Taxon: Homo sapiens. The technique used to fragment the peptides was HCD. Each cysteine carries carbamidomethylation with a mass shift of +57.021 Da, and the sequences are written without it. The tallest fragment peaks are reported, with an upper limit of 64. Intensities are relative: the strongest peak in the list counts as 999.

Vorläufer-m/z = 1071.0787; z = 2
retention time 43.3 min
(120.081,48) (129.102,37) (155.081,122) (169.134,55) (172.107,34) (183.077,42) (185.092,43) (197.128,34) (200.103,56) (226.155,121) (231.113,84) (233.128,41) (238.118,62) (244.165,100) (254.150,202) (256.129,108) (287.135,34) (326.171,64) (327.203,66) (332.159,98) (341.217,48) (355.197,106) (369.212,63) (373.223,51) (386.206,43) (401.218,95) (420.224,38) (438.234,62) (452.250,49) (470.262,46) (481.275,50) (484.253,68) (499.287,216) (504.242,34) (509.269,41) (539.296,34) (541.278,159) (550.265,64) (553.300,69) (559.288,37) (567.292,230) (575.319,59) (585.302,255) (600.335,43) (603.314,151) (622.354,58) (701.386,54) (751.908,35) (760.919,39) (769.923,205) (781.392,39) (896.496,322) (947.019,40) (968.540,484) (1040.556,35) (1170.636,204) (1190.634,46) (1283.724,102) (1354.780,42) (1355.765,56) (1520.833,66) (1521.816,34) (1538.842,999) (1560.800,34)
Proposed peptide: FTTPGVPSALTTPGLTTPGTPK (prob. 99%)
Modifications: none
Formula: C97H157N23O31
Calculated mass: 2140.1416 Da
Error: +0.6 ppm
Intensity explained: 75%
Bond coverage: 11 of 21
Protein: Dipeptidase 3 (DPEP3, Q9H4B8)
Residues: 55-76
Organism: Homo sapiens
Stretches of unproven order: F1-T2, P4-G5, P7-A9, P13-L15, P18-T20, P21-K22
Ions assigned:
(120.081,48) [imm(F)] (129.102,37) [y1-H2O+] (155.081,122) [int PG] (169.134,55) [int VP-CO] (172.107,34) [unknown] (183.077,42) [unknown] (185.092,43) [int PS] (197.128,34) [int VP] (200.103,56) [unknown] (226.155,121) [y2-H2O+] (231.113,84) [b2-H2O+] (233.128,41) [unknown] (238.118,62) [int TPG-H2O] (244.165,100) [y2+] (254.150,202) [int PGV] (256.129,108) [int TPG] (287.135,34) [unknown] (326.171,64) [unknown] (327.203,66) [y3-H2O+] (332.159,98) [b3-H2O+] (341.217,48) [unknown] (355.197,106) [int TPGV] (369.212,63) [int PSAL] (373.223,51) [unknown] (386.206,43) [unknown] (401.218,95) [unknown] (420.224,38) [unknown] (438.234,62) [int PGVPS] (452.250,49) [unknown] (470.262,46) [int PSALT] (481.275,50) [y5-H2O+] (484.253,68) [unknown] (499.287,216) [y5+] (504.242,34) [b5+] (509.269,41) [int PGVPSA] (539.296,34) [unknown] (541.278,159) [unknown] (550.265,64) [unknown] (553.300,69) [unknown] (559.288,37) [unknown] (567.292,230) [unknown] (575.319,59) [a6+] (585.302,255) [b6-H2O+] (600.335,43) [y6+] (603.314,151) [b6+] (622.354,58) [unknown] (701.386,54) [y7+] (751.908,35) [unknown] (760.919,39) [y16-H2O++] (769.923,205) [y16++] (781.392,39) [unknown] (896.496,322) [y19++] (947.019,40) [y20++] (968.540,484) [y10+] (1040.556,35) [unknown] (1170.636,204) [y12+] (1190.634,46) [unknown] (1283.724,102) [y13+] (1354.780,42) [unknown] (1355.765,56) [unknown] (1520.833,66) [y16-H2O+] (1521.816,34) [y16-NH3+] (1538.842,999) [y16+] (1560.800,34) [unknown]